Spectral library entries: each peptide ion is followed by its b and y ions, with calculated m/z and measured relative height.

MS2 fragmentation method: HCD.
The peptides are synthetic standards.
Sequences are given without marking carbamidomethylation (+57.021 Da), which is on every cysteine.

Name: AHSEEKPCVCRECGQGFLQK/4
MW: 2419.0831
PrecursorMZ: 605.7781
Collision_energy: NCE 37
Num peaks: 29
147.113 29 y1
209.103 100 b2
275.171 11 y2
296.135 11 b3
388.255 8 y3
425.178 5 b4
535.324 3 y4
554.221 11 b5
567.569 3 b14(3+)
580.266 8 y14(3+)
592.345 5 y5
610.256 2 b15(3+)
611.803 2 y10(2+)
629.263 13 b16(3+)
682.315 5 b6
691.819 6 y11(2+)
738.003 8 y18(3+)
741.353 9 y12(2+)
777.425 2 y7
821.368 10 y13(2+)
850.851 2 b14(2+)
869.895 43 y14(2+)
933.942 3 y15(2+)
937.456 2 y8
943.391 23 b16(2+)
998.464 3 y16(2+)
1016.925 8 b17(2+)
1038.467 2 b9
1481.699 3 y12

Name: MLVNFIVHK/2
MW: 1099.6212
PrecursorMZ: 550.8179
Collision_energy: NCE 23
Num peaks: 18
147.113 11 y1
245.132 79 b2
284.172 17 y2
344.200 20 b3
379.221 2 y6(2+)
383.240 12 y3
428.756 43 y7(2+)
458.243 5 b4
485.298 23 y8(2+)
496.324 11 y4
605.312 6 b5
643.393 14 y5
718.396 6 b6
757.436 61 y6
817.464 4 b7
856.504 100 y7
954.523 12 b8
969.588 13 y8

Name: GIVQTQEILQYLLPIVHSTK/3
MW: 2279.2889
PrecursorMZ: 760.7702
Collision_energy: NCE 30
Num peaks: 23
171.113 19 b2
270.181 10 b3
335.193 6 y3
391.232 15 y7(2+)
398.240 2 b4
447.774 3 y8(2+)
472.251 26 y4
571.320 11 y5
585.848 2 y10(2+)
684.404 3 y6
706.419 3 y12(2+)
781.457 100 y7
869.473 4 b8
891.512 3 y15(2+)
894.541 33 y8
942.035 10 y16(2+)
1006.065 3 y17(2+)
1007.625 20 y9
1110.615 5 b10
1170.688 20 y10
1273.679 2 b11
1298.747 8 y11
1411.831 8 y12

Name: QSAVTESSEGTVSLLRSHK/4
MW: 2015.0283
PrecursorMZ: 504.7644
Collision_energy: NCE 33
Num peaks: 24
147.113 17 y1
216.098 12 b2
284.172 2 y2
287.135 15 b3
371.204 2 y3
377.240 5 y6(2+)
386.203 17 b4
420.756 24 y7(2+)
470.290 17 y8(2+)
487.251 11 b5
520.814 12 y9(2+)
527.305 9 y4
549.325 100 y10(2+)
613.846 40 y11(2+)
616.294 13 b6
640.389 18 y5
657.362 33 y12(2+)
700.878 27 y13(2+)
703.326 2 b7
753.473 12 y6
840.505 50 y7
939.573 12 y8
1040.621 2 y9
1097.643 6 y10

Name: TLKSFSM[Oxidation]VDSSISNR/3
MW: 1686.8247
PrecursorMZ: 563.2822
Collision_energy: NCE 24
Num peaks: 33
175.119 4 y1
215.139 60 b2
245.143 5 y4(2+)
288.659 3 y5(2+)
289.162 9 y2
332.175 6 y6(2+)
332.687 4 b6(2+)
343.234 4 b3
376.194 73 y3
389.688 3 y7(2+)
406.205 38 b7(2+)
430.266 3 b4
439.222 5 y8(2+)
455.739 13 b8(2+)
489.278 49 y4
512.740 5 y9(2+)
513.252 45 b9(2+)
556.256 8 y10(2+)
556.768 22 b10(2+)
576.310 55 y5
577.334 13 b5
600.284 3 b11(2+)
663.342 100 y6
700.342 3 b13(2+)
737.354 75 y13(2+)
778.369 91 y7
793.896 6 y14(2+)
811.402 60 b7
877.437 22 y8
910.470 12 b8
1025.497 9 b9
1112.529 4 b10
1199.561 4 b11

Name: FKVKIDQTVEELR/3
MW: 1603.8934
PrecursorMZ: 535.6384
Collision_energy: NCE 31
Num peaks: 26
175.119 17 y1
273.648 1 y4(2+)
276.171 21 b2
288.203 33 y2
323.182 6 y5(2+)
366.226 10 b6(2+)
373.706 2 y6(2+)
375.239 7 b3
417.246 34 y3
430.255 6 b7(2+)
480.779 13 b8(2+)
503.334 3 b4
530.313 27 b9(2+)
546.288 100 y4
594.835 3 b10(2+)
615.838 15 y10(2+)
645.357 53 y5
659.356 2 b11(2+)
665.372 60 y11(2+)
729.420 21 y12(2+)
731.445 5 b6
746.404 28 y6
859.504 8 b7
960.551 9 b8
989.490 8 y8
1102.574 9 y9

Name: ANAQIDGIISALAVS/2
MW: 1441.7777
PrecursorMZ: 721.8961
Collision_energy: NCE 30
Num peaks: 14
106.050 11 y1
186.087 58 b2
205.118 87 y2
257.124 45 b3
276.155 11 y3
385.183 39 b4
498.267 53 b5
547.309 13 y6
783.400 74 b8
896.484 45 b9
983.516 21 b10
1054.553 100 b11
1167.637 21 b12
1238.674 24 b13

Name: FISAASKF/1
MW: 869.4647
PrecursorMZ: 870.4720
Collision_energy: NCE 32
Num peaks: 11
261.160 97 b2
294.181 92 y2
348.192 86 b3
381.213 90 y3
419.229 55 b4
452.250 73 y4
490.266 53 b5
523.287 38 y5
577.298 36 b6
610.320 100 y6
723.404 31 y7

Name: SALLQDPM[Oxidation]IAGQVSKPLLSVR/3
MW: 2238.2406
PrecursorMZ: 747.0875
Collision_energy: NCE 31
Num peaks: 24
159.076 18 b2
175.119 9 y1
272.160 88 b3
274.187 2 y2
361.219 8 y3
385.245 14 b4
474.303 5 y4
513.303 3 b5
592.362 7 y11(2+)
627.880 13 y12(2+)
684.440 49 y6
757.940 3 y14(2+)
806.466 100 y15(2+)
812.535 6 y7
863.980 32 y16(2+)
899.567 24 y8
928.009 15 y17(2+)
984.551 10 y18(2+)
998.636 14 y9
1041.093 3 y19(2+)
1126.694 3 y10
1183.716 24 y11
1254.753 23 y12
1367.837 6 y13

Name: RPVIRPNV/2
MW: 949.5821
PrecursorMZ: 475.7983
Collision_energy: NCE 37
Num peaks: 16
118.086 5 y1
232.129 6 y2
254.161 6 b2
311.711 12 b5(2+)
329.182 17 y3
353.230 21 b3
360.237 4 b6(2+)
397.748 12 y7(2+)
417.259 9 b7(2+)
466.314 32 b4
485.283 5 y4
598.367 27 y5
622.415 2 b5
697.436 24 y6
719.468 3 b6
794.488 100 y7

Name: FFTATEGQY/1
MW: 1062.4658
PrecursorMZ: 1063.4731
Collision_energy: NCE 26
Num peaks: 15
182.081 1 y1
295.144 35 b2
310.140 27 y2
367.161 45 y3
396.192 59 b3
467.229 35 b4
496.204 32 y4
568.277 57 b5
597.251 100 y5
668.289 46 y6
697.319 81 b6
754.341 42 b7
769.336 46 y7
882.399 80 b8
916.405 4 y8

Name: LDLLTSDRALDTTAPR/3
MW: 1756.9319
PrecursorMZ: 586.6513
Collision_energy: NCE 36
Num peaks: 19
175.119 5 y1
229.118 32 b2
272.172 6 y2
342.202 18 b3
343.209 7 y3
444.257 5 y4
500.780 23 y9(2+)
545.304 43 y5
558.294 4 y10(2+)
601.810 23 y11(2+)
652.334 100 y12(2+)
660.331 10 y6
708.876 63 y13(2+)
743.891 3 b14(2+)
765.418 56 y14(2+)
773.415 4 y7
822.931 45 y15(2+)
844.452 7 y8
985.531 7 b9